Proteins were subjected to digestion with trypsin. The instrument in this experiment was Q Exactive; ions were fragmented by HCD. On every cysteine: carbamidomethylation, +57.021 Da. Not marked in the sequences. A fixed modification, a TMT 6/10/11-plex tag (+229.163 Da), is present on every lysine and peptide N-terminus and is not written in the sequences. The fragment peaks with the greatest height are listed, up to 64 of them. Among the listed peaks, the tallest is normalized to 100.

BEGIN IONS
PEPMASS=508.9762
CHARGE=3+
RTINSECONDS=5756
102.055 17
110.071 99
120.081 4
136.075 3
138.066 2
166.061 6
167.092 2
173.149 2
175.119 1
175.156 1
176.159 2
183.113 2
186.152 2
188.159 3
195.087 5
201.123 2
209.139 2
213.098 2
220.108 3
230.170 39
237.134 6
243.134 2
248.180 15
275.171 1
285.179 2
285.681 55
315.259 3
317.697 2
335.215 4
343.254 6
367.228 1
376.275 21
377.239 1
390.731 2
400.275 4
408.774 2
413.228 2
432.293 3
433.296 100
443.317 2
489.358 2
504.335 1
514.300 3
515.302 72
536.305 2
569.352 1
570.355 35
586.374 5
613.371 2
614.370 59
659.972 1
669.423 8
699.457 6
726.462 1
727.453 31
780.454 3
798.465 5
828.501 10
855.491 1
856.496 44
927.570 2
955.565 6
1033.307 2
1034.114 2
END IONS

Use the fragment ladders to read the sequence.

Precursor (3+) at m/z 508.9762: neutral mass 1523.907 Da.

For the y series, read from the C-terminus and start from water plus a proton (19.018):
y1 376.275: +357.257 = K(+229.16)
y2 433.296: +57.021 = G
y3 570.355: +137.059 = H
y4 669.423: +99.068 = V
y5 798.465: +129.042 = E
How far from the last y ion to MH+? 726.45 = unidentified residues

The b series goes from the N-terminus, and its starting value is a proton (1.007):
b1 343.254: +342.247 = L/I with the terminal +229.16
b2 400.275: +57.021 = G
b3 515.302: +115.027 = D
b4 614.370: +99.068 = V
b5 727.453: +113.083 = L/I
b6 856.496: +129.043 = E
b7 955.565: +99.069 = V
Beyond the last b ion, up to the whole peptide (MH+, less water): 551.34 = unidentified residues

The peptide matched here is LGDVIEVHGK; its mass is calculated as 1523.908 Da. The masses do not tell L from I, so that choice is not read from the ladders.

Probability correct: 0.99
Peaks accounted for: 102.06 imm(E), 110.07 imm(H), 167.09 int HG-CO, 195.09 int HG, 209.14 int VH-CO, 230.17 cleaved tag, 237.13 int VH, 243.13 int IE, 285.68 y_3^2, 315.26 a_1, 335.22 y_4^2, 343.25 b_1, 376.28 y_1, 390.73 y_5-H2O^2, 400.28 b_2, 433.30 y_2, 515.30 b_3, 570.36 y_3, 586.37 a_4, 614.37 b_4, 669.42 y_4, 699.46 a_5, 727.45 b_5, 780.45 y_5-H2O, 798.47 y_5, 828.50 a_6, 856.50 b_6, 927.57 a_7, 955.57 b_7